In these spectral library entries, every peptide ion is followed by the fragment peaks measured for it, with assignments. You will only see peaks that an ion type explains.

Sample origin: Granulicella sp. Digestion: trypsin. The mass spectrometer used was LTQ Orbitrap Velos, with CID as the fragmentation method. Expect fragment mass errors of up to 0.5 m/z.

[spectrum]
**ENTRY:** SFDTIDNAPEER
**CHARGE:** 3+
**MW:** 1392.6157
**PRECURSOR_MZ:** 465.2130
mass/charge    rel_int        label
--------------------------------------------
207.14         7.4            a2
235.05         7.3            b2
265.65         42.6           y4 2+
415.49         8.8            y7 2+
432.78         71.0           b8 2+
530.25         100.0          y4
531.29         11.6           y4 isotope
564.24         3.7            b5
580.38         18.0           y10 2+
601.33         5.5            y5
679.23         4.9            b6
715.43         7.8            y6
793.36         24.7           b7
794.42         5.7            b7 isotope
864.38         8.0            b8
865.37         3.0            b8 isotope
Reliability: very strong, 99%